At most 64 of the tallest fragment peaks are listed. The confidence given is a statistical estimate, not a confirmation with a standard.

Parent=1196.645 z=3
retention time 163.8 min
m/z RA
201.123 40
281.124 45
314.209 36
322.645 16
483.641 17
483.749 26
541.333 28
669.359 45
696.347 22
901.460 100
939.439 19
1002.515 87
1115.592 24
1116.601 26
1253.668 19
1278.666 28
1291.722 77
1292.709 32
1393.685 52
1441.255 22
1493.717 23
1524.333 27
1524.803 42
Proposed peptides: {"TVILNPAPAPDRLPDELLGLVDYLTPNETELAK": "probable, 90%"}
Calculated monoisotopic mass: 3586.9134 Da; Observed mass: 3586.913 Da; Order not shown by the fragments: T1-V2, L4-N5, P6-V21, P26-K33
Peak identities: 901.46 -> y8, 1002.52 -> y9, 1115.59 -> y10, 1278.67 -> y11, 1393.69 -> y12, 201.12 -> b2, 314.21 -> b3, 541.33 -> b5, 1441.26 -> b27-NH3++, 1116.60 -> y10 iso1

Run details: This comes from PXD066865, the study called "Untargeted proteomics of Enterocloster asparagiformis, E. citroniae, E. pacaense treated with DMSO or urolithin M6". Experimental condition: material: cell lysate; treatment: vehicle (DMSO); time: 4 h. Cleaved with trypsin. Note that the instrument was Orbitrap Fusion.